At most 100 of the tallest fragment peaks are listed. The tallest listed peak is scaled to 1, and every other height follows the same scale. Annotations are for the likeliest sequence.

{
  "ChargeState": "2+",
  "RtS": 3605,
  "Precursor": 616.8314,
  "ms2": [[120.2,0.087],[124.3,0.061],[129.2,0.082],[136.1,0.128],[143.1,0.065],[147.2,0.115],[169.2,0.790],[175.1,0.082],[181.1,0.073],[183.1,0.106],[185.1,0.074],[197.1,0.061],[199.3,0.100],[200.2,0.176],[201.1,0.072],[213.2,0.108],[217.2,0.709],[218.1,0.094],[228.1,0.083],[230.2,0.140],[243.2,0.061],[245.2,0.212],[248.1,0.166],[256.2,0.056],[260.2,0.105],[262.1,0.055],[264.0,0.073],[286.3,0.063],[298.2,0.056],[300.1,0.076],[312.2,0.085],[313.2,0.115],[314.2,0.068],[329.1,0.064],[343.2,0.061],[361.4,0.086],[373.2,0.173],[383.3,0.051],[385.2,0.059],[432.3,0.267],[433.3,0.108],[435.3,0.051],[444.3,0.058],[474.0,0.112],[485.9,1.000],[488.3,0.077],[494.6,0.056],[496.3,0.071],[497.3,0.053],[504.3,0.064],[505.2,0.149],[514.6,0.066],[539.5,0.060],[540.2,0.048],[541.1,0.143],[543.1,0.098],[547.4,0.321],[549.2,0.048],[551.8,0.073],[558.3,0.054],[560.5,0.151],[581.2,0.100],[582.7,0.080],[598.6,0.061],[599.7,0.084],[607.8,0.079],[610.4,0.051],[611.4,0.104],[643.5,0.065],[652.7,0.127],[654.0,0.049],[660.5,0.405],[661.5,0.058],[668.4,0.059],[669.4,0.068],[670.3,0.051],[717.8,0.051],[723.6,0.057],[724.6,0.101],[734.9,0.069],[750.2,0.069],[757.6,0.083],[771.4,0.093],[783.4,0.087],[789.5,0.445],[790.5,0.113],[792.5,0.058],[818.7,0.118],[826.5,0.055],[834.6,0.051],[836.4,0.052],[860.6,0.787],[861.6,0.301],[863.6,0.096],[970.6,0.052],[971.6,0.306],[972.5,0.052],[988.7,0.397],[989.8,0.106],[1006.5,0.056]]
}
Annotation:
| m/z | ion |
|---|---|
| 147.2 | y1 +K |
| 248.1 | y2 +T |
| 361.4 | y3 +L |
| 432.3 | y4 +A |
| 547.4 | y5 +D |
| 660.5 | y6 +L |
| 789.5 | y7 +E |
| 860.6 | y8 +A |
| 988.7 | y9 +Q |
| 560.5 | y10(2+) +M |
| 245.2 | b2 +LM |
| 373.2 | b3 +Q |
| 444.3 | b4 +A |
| 129.2 | y1-H2O |
| 643.5 | y6-NH3 |
| 970.6 | y9-H2O |
| 971.6 | y9-NH3 |
| 668.4 | b6-H2O |
| 669.4 | b6-NH3 |
| 783.4 | b7-H2O |
| 217.2 | a2 |
| 433.3 | y4 13C |
| 661.5 | y6 13C |
| 790.5 | y7 13C |
| 861.6 | y8 13C |
| 972.5 | y9-NH3 13C |
| 989.8 | y9 13C |
Proposed peptide: LMQAELDALTK [99%]
Elemental formula: C53H93N13O18S
Theoretical neutral mass: 1231.6482 Da
Matched intensity: 44%
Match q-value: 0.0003
Protein: Phosphoglycerate kinase (pgk, A9W5A7)
Protein positions: 172-182
Taxon: Methylorubrum extorquens
Precursor neutral mass: 1231.648 Da
Order taken from the database: none

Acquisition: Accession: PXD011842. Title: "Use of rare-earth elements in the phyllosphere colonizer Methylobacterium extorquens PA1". The origin of the sample is Methylorubrum extorquens PA1. Sample conditions: strain: PA1; material: bacterial cells. Proteolysis was carried out with trypsin. These are HCD spectra acquired on Orbitrap Fusion. Fragment tolerance: 0.5 m/z.